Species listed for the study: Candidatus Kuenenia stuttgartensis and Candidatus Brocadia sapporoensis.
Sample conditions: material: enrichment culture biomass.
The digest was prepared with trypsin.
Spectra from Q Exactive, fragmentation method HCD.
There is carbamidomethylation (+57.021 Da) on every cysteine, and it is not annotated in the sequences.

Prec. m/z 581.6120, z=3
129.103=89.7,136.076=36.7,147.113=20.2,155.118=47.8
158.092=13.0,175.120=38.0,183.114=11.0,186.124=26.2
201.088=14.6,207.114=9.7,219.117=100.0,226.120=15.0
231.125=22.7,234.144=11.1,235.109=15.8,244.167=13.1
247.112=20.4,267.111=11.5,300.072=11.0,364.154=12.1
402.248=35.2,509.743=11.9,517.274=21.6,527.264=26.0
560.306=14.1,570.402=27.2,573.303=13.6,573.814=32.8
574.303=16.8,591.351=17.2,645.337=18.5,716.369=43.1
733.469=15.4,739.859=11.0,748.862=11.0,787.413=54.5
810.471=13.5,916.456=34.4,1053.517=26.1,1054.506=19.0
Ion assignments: 175.12 y1 +R, 402.25 y3 +NL, 517.27 y4 +D, 645.34 y5 +Q, 716.37 y6 +A, 787.41 y7 +A, 916.46 y8 +E, 1053.52 y9 +H, 527.26 y9^2, 748.86 y13^2, 247.11 b2 +M[Oxidation]V, 158.09 y1-NH3, 739.86 y13-H2O^2, 183.11 b2-CH4SO, 219.12 a2, 186.12 internal-GK, 201.09 internal-EA, 267.11 internal-HE
Putative peptide: M[Oxidation]VEEGKHEAAQDNLR
Assignment confidence: very strong, 99%
Mods: oxidation on M1; Chemical formula: C70H115N23O27S; Theoretical neutral mass: 1741.8053 Da; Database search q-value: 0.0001